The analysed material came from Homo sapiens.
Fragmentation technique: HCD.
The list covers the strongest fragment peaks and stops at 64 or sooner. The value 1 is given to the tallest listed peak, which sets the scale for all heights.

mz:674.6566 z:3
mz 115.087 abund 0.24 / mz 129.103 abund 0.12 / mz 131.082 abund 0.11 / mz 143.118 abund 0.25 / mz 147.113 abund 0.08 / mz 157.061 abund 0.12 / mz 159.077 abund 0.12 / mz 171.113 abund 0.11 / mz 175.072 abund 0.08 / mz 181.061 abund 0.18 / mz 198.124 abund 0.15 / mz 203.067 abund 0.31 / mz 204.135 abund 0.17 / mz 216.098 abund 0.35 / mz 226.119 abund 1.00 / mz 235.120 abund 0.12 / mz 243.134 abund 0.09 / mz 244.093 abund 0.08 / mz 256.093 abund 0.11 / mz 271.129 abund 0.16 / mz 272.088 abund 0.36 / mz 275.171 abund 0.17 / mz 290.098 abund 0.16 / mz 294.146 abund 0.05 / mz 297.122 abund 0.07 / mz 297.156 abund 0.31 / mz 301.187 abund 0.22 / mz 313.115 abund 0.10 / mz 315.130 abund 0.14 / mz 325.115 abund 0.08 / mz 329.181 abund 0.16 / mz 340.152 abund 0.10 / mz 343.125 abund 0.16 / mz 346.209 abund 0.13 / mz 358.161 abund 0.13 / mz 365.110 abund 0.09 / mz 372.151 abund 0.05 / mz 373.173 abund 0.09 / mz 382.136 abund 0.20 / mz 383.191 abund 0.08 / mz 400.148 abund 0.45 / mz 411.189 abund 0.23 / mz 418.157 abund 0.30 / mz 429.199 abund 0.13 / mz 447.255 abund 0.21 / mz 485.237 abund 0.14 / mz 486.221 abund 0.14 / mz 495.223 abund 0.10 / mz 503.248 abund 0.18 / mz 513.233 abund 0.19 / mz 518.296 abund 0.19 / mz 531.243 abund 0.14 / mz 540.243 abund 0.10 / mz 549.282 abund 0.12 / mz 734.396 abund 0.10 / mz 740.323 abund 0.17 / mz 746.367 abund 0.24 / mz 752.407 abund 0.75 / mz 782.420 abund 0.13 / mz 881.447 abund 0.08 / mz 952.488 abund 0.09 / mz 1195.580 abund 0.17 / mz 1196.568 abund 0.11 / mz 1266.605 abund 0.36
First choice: SDSAGIPQAGGEAEPHATAAGK, 99%
Modifications: none; Formula: C83H132N26O33; Intensity explained: 72%; Bonds covered: 15 of 21; Taxon: Homo sapiens; Measured neutral mass: 2020.948 Da
Assigned peaks: internal-PQ 226.119, y8 752.407, b5-H2O 400.148, b3-H2O 272.088, y14 1266.605, internal-SAG 216.098, b2 203.067, internal-PQA 297.156, b5 418.157, internal-GI-CO 143.118, y16++ 746.367, y5 447.255, y6 518.296, b6-H2O 513.233, a6 503.248, y13 1195.580, y2 204.135, y3 275.171, y4-NH3 329.181, b4-H2O 343.125, b3 290.098, internal-PQ-CO 198.124, internal-AGGE 315.130, b6 531.243, y4 346.209, y1-H2O 129.103, internal-PH 235.120, internal-SA 159.077, internal-PHATAA 549.282, internal-SA-CO 131.082, internal-GI 171.113, y8-H2O 734.396, internal-PQAGGE 540.243, y10 952.488, a2 175.072, internal-GGE 244.093, y9 881.447, y1 147.113